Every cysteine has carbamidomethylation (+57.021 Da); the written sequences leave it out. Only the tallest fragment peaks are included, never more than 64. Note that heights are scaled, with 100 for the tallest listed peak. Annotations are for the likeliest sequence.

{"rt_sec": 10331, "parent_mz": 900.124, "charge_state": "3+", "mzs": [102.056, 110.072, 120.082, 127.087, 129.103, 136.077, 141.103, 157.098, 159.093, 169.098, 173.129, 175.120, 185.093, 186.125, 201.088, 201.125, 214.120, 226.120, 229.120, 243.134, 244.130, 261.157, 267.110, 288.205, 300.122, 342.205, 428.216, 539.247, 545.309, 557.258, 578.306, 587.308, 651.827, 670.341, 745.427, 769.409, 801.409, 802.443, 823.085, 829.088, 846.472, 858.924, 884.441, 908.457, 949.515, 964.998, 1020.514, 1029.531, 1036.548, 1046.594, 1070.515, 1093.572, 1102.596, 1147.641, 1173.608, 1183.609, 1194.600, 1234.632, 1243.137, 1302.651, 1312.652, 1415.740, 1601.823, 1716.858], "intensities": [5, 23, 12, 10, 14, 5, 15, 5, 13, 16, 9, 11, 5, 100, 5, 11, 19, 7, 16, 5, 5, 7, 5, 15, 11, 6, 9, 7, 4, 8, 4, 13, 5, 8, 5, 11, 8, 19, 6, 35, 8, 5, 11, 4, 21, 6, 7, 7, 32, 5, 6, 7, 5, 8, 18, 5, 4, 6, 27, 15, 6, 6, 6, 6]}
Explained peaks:
m/z 175.120: y1
m/z 288.205: y2
m/z 545.309: y4
m/z 745.427: y6
m/z 802.443: y7
m/z 949.515: y8
m/z 1036.548: y9
m/z 1173.608: y10
m/z 587.308: y10++
m/z 1302.651: y11
m/z 651.827: y11++
m/z 1415.740: y12
m/z 1601.823: y13
m/z 801.409: y13++
m/z 1716.858: y14
m/z 858.924: y14++
m/z 908.457: y15++
m/z 964.998: y16++
m/z 1029.531: y17++
m/z 1093.572: y18++
m/z 1194.600: y20++
m/z 1243.137: y21++
m/z 829.088: y21+++
m/z 214.120: b2
m/z 578.306: y10-H2O++
m/z 1020.514: y17-H2O++
m/z 1234.632: y21-NH3++
m/z 186.125: a2
m/z 157.098: int. PS-CO
m/z 173.129: int. SI-CO
m/z 185.093: int. PS
m/z 201.125: int. SI
m/z 243.134: int. EL
m/z 244.130: int. DK
m/z 267.110: int. EH
m/z 300.122: int. PSD
m/z 342.205: int. ELV
m/z 428.216: int. PSDK
m/z 557.258: int. PSDKE
m/z 670.341: int. PSDKEL
m/z 102.056: imm(E)
m/z 110.072: imm(H)
m/z 120.082: imm(F)
m/z 159.093: imm(W)
Call: NVPSDKELVDWIEHSFGSIQELR
Posterior probability: 0.99
Close rivals: none
Mods: none
Elemental formula: C120H184N32O39
Theoretical neutral mass: 2697.3398 Da
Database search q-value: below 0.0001
Protein: Mitochondrial 37S ribosomal protein MRP1 (CAALFM_C301850WA, A0A1D8PJB1)
Location: 161-183
Measured neutral mass: 2697.350 Da

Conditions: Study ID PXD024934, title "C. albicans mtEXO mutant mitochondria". The sample was obtained from Candida albicans. Recorded for this sample: material: isolated mitochondria; extract: FASP trypsin digest. Peptides were produced with trypsin as the protease. For these measurements the instrument was LTQ Orbitrap Elite and fragmentation was done by HCD.